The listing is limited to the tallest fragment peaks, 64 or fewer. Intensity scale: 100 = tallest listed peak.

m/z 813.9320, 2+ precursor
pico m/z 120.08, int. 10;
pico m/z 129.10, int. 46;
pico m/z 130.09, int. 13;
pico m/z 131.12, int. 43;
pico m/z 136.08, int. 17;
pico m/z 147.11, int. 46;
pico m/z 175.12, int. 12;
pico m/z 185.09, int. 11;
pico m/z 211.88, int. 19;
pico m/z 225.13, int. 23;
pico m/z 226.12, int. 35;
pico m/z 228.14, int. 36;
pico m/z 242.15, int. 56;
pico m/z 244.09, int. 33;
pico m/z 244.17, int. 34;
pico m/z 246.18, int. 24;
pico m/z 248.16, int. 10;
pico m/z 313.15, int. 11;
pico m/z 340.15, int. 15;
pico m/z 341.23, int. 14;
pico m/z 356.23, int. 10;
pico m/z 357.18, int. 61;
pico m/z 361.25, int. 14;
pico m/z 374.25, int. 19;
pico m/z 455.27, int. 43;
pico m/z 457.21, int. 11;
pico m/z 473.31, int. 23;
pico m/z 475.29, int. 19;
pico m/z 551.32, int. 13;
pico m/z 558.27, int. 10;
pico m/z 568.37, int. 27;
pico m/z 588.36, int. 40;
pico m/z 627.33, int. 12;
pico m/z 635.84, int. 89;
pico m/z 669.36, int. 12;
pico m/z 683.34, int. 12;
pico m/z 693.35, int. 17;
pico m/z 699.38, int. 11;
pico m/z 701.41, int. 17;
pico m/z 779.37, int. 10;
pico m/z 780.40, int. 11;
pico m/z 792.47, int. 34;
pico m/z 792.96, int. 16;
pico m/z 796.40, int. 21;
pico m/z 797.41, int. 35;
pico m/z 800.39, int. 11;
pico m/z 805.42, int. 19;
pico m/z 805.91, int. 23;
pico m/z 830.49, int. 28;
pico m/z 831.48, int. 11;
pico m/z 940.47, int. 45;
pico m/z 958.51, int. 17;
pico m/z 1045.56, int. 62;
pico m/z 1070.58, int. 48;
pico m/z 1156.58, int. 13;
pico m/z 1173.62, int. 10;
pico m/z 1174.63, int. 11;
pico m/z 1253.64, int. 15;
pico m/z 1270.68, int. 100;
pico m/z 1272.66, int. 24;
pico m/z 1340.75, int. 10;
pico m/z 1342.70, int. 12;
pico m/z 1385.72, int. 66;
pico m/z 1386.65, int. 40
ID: LQDPQSQELDVQVK
Confidence: confident, 99%
Elemental formula: C69H115N19O26; Bonds covered: 10 of 13; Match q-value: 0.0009; Protein match: Extended synaptotagmin-1 (ESYT1, Q9BSJ8); Species: Homo sapiens; Cleavage: one end was not made by the enzyme; Stretches of unproven order: L1-Q2, E8-D10
Explained peaks: {"y1-H2O": 129.10, "y1-NH3": 130.09, "y1": 147.11, "b2-NH3": 225.13, "b2": 242.15, "y2": 246.18, "internal-PQS": 313.15, "b3-NH3": 340.15, "y3-H2O": 356.23, "b3": 357.18, "y3": 374.25, "y4": 473.31, "y11-NH3^2": 627.33, "y11^2": 635.84, "internal-PQSQEL": 683.34, "y12^2": 693.35, "b7-H2O": 779.37, "precursor-NH3^2": 805.42, "precursor-NH3^2 iso1": 805.91, "y7": 830.49, "y8": 958.51, "y9": 1045.56, "y10-NH3": 1156.58, "y10": 1173.62, "y10 iso1": 1174.63, "y11-NH3": 1253.64, "y11": 1270.68, "y12": 1385.72}

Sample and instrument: Origin (species): Homo sapiens. The proteins were cleaved with trypsin. Instrument = Q Exactive; fragmentation = HCD.